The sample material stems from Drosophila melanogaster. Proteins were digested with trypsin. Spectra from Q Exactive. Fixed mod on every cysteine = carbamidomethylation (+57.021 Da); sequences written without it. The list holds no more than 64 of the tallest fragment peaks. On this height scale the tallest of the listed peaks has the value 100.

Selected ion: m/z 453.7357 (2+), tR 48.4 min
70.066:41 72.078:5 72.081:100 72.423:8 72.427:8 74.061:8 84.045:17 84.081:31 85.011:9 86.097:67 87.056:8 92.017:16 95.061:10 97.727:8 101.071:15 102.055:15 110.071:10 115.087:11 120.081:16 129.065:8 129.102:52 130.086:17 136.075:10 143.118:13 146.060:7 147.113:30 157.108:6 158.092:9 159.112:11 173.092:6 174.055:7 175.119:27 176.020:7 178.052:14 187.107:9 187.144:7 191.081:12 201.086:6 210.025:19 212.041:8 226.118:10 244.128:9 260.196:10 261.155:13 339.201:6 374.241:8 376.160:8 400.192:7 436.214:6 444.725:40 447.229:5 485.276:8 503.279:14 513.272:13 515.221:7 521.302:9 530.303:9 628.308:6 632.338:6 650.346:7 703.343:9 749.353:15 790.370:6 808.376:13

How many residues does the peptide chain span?
8 residues long.

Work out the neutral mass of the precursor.
905.457 Da, obtained as 2 × (m/z − 1.00728).

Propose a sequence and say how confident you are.
QGAEFLNK
Confidence in the match: secure

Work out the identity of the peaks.
mz,ion
84.045,immonium E-H2O
84.081,immonium K-NH3
86.097,immonium L/I
87.056,immonium N
101.071,a1
102.055,immonium E
120.081,immonium F
129.102,y1-H2O
130.086,y1-NH3
147.113,y1
158.092,a2
244.128,y2-NH3
261.155,y2
374.241,y3
444.725,precursor-H2O^2+
515.221,b5-H2O
521.302,y4
628.308,b6-H2O
632.338,y5-H2O
650.346,y5